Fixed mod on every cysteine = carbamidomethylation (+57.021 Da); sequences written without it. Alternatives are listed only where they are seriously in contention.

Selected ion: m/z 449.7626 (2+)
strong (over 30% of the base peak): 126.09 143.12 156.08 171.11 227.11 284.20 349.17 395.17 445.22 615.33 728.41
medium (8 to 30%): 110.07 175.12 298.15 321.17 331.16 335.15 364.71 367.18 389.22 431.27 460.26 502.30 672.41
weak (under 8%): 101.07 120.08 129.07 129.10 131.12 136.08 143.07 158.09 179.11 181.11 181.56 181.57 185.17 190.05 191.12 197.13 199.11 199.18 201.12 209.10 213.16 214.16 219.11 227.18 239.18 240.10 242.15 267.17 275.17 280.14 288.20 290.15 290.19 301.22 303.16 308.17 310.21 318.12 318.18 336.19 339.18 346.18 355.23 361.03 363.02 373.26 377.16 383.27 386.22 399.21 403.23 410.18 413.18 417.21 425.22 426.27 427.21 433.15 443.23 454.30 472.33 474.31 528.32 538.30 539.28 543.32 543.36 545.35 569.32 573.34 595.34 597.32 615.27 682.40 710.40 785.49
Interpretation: AVLK[Acetyl]FAAH
Conf.: 99%
Alternatives: n/a
Modifications: acetylation on K4
Molecular formula: C43H67N11O10
Calculated mass: 897.5072 Da
Share of listed intensity explained: 65%
Bond coverage: 6 of 7
Neutral mass: 897.511 Da
Specificity: one end was not made by the enzyme
Order not shown by the fragments: A1-V2
Fragment matches: 156.08 [y1 +H]; 227.11 [y2 +A]; 298.15 [y3 +A]; 445.22 [y4 +F]; 615.33 [y5 +K[Acetyl]]; 308.17 [y5²⁺]; 728.41 [y6 +L]; 364.71 [y6²⁺]; 171.11 [b2 +AV]; 284.20 [b3 +L]; 454.30 [b4 +K[Acetyl]]; 672.41 [b6 +FA]; 209.10 [y2-H2O]; 280.14 [y3-H2O]; 427.21 [y4-H2O]; 143.12 [a2]; 185.17 [int. VL-CO]; 191.12 [int. FA-CO]; 213.16 [int. VL]; 219.11 [int. FA]; 290.15 [int. FAA]; 290.19 [int. K[Acetyl]F-CO]; 318.18 [int. K[Acetyl]F]; 383.27 [int. VLK[Acetyl]]; 389.22 [int. K[Acetyl]FA]; 431.27 [int. LK[Acetyl]F]; 460.26 [int. K[Acetyl]FAA]; 502.30 [int. LK[Acetyl]FA]; 110.07 [H immonium]; 120.08 [F immonium]; 126.09 [K(ac)-NH3 immonium]

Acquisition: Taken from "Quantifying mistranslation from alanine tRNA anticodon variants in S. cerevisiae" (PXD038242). Taxonomy: Saccharomyces cerevisiae. The sample: material: cells; medium: medium lacking leucine and uracil. For digestion, trypsin was used. Instrument and fragmentation method: Orbitrap Eclipse, HCD.